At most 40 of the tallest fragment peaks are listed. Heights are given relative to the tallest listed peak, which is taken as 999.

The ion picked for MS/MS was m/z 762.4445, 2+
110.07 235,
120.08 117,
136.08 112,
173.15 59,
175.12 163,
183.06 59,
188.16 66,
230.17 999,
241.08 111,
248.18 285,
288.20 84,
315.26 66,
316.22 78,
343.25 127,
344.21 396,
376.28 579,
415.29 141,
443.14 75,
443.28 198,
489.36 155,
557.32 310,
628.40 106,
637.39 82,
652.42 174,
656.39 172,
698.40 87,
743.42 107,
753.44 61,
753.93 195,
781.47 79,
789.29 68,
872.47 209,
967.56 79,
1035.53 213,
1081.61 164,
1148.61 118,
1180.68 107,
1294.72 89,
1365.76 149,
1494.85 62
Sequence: [TMT6plex]-NVNVSEYIK[TMT6plex]
Confidence: confident, 99%
Modifications: a TMT 6/10/11-plex tag on the N-terminus and a TMT 6/10/11-plex tag on K9 | Chemical formula: C63[13C]8H116N14[15N]2O20 | Precursor mass error: -1.1 ppm | Matched intensity: 71% | Bonds covered: 8 of 8 | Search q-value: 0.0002 | Order not shown by the fragments: none
Explained peaks:
y1: 376.28
y2: 489.36
y3: 652.42
y4: 781.47
y6: 967.56
y7: 1081.61
y8: 1180.68
b1: 344.21
b2: 443.28
b3: 557.32
b4: 656.39
b5: 743.42
b6: 872.47
b7: 1035.53
b8: 1148.61
a1: 316.22
a2: 415.29
a4: 628.40
precursor-H2O²⁺: 753.44
precursor-NH3²⁺: 753.93
Y immonium: 136.08
cleaved tag: 230.17

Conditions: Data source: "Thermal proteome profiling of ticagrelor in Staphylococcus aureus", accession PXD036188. Origin (species): Staphylococcus aureus. Cells or lysate treated with ticagrelor doses, heated across a temperature range; soluble protein collected, processed by modified SP3, trypsin-digested, TMT-labelled, analysed by shotgun LC-MS/MS on a Q Exactive Orbitrap. Experimental condition: tmt mix: ticagrelor doses and temperatures (2D thermal proteome profiling). Cleaved with trypsin. The instrument used was Q Exactive.